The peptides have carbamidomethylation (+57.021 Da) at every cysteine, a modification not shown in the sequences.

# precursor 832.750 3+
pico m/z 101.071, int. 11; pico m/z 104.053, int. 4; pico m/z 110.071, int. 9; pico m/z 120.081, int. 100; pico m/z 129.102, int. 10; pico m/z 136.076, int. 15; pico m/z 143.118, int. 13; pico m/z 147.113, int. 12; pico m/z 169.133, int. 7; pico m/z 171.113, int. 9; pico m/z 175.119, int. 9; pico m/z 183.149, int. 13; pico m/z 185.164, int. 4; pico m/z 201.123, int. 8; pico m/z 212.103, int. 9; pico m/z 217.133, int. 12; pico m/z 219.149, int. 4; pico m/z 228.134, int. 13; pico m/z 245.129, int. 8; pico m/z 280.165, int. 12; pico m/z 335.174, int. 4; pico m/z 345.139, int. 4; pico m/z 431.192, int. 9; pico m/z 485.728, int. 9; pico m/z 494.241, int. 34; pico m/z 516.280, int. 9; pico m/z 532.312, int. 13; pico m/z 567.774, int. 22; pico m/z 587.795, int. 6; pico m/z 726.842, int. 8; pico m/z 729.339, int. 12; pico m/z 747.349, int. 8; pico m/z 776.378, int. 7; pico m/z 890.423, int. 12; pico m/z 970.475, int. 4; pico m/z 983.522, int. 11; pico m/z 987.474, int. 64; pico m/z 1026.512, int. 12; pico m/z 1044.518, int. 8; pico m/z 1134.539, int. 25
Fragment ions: y1+ +K = 147.113 | y5+ = 532.312 | y7+ +ED = 776.378 | y8+ +N = 890.423 | y9+ +P = 987.474 | y9++ = 494.241 | y10+ +F = 1134.539 | y10++ = 567.774 | b2+ +GI = 171.113 | b3+ +G = 228.134 | b8+ = 747.349 | b11+ +PIS = 1044.518 | y1-H2O+ = 129.102 | y9-NH3++ = 485.728 | b8-H2O+ = 729.339 | b11-H2O+ = 1026.512 | a2+ = 143.118 | int. TV = 201.123 | int. PN = 212.103 | int. FP-CO = 217.133 | int. FP = 245.129 | int. PISFA = 516.280 | imm(Q) = 101.071 | imm(M) = 104.053 | imm(F) = 120.081
Assignment: GIGMGMTVPISFAVFPNEDGSLQK as its M+1 isotope
Assignment confidence: probable, 90%
Modified residues: none
Formula: C111H175N27O34S2
Cleavages seen: 10 of 23
Protein match: Heme-binding protein 1 (HEBP1, Q9NRV9)
Protein positions: 73-96
Order not shown by the fragments: G1-I2, M4-V8, P9-S11, F12-V14, E18-D19, G20-Q23

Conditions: Sample: Homo sapiens. Conditions of this sample: material: prostate tissue, formalin-fixed paraffin-embedded; method: Super-SILAC spike-in standard, SAX fractionation, Q Exactive; extract: whole cell protein extract, FASP digest. Protein digestion was performed with trypsin. Frag. method: HCD.